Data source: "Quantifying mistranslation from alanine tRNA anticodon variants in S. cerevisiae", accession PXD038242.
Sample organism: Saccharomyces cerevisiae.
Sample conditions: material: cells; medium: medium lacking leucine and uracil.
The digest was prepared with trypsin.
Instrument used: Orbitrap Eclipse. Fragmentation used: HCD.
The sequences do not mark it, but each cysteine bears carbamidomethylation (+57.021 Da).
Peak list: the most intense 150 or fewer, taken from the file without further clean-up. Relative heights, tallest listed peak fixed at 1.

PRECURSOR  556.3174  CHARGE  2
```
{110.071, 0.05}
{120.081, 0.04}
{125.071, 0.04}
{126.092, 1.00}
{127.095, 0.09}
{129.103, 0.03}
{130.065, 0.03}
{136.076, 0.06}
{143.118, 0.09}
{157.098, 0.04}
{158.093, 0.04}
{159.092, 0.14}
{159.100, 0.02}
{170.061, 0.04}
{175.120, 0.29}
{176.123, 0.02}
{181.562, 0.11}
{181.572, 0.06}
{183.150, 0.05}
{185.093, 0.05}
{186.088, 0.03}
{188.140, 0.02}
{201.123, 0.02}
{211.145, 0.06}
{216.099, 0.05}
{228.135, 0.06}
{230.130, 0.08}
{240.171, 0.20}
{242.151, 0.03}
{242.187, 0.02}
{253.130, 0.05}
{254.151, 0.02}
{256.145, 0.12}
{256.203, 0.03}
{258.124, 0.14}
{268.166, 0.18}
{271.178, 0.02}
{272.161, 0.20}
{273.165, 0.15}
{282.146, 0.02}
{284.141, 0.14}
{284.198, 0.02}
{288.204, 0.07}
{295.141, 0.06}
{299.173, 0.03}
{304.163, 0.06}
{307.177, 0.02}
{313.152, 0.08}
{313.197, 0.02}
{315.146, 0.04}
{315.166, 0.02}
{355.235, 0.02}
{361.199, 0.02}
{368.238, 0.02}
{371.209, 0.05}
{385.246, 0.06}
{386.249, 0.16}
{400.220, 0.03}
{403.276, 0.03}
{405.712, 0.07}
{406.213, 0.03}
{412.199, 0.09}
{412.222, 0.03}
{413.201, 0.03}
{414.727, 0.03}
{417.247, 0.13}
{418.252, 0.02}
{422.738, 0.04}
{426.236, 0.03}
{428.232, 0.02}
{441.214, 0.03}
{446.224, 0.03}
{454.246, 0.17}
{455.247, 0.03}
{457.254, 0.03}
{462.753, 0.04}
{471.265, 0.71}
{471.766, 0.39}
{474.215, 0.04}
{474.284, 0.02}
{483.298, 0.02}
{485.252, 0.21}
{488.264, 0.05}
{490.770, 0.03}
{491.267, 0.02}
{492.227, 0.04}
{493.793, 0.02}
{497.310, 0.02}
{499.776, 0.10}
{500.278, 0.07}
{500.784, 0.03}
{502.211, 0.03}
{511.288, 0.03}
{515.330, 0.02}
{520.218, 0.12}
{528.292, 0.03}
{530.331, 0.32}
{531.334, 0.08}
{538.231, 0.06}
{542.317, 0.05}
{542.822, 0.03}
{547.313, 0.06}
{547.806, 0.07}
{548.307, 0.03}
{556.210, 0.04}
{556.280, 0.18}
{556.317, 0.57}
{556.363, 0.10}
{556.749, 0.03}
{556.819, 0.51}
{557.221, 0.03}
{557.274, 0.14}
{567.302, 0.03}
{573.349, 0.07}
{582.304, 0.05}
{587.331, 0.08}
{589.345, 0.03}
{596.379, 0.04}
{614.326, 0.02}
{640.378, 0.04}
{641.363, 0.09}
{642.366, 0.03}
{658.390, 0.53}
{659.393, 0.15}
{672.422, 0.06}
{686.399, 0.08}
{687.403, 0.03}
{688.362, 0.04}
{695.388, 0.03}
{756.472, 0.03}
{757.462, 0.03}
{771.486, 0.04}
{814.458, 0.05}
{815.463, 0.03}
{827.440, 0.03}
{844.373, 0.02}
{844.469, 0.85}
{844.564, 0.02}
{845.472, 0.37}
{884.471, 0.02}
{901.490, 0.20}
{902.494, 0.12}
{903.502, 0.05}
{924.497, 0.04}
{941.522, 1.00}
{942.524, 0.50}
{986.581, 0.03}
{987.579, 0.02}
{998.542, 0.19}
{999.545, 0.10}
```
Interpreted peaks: 175.12 y1+ +R, 304.16 y2+ +E, 417.25 y3+ +L, 530.33 y4+ +L, 658.39 y5+ +Q, 844.47 y6+ +W, 422.74 y6++, 941.52 y7+ +P, 471.27 y7++, 268.17 b2+ +K[+42.0106]P, 454.25 b3+ +W, 582.30 b4+ +Q, 695.39 b5+ +L, 158.09 y1-NH3+, 400.22 y3-NH3+, 640.38 y5-H2O+, 641.36 y5-NH3+, 827.44 y6-NH3+, 924.50 y7-NH3+, 462.75 y7-NH3++, 143.12 a1+, 240.17 a2+, 547.31 parent-H2O++, 547.81 parent-NH3++, 556.32 parent++, 242.15 int. QL, 256.15 int. PW-CO, 284.14 int. PW, 315.15 int. WQ, 355.24 int. QLL, 412.20 int. PWQ, 428.23 int. WQL, 126.09 Imm-K(ac)-NH3, 159.09 Imm-W, 127.10 Imm-K(ac)-NH3 M+1, 176.12 y1+ M+1, 413.20 int. PWQ M+1, 418.25 y3+ M+1, 455.25 b3+ M+1, 471.77 y7++ M+1, 531.33 y4+ M+1, 548.31 parent-NH3++ M+1, 556.82 parent++ M+1, 642.37 y5-NH3+ M+1, 659.39 y5+ M+1, 845.47 y6+ M+1, 942.52 y7+ M+1
Sequence: K[+42.0106]PWQLLER (confidence 0.99)
Formula: C52H82N14O13
Error: +1.5 ppm
Backbone bonds with an ion: 7 of 7
Measured neutral mass: 1110.620 Da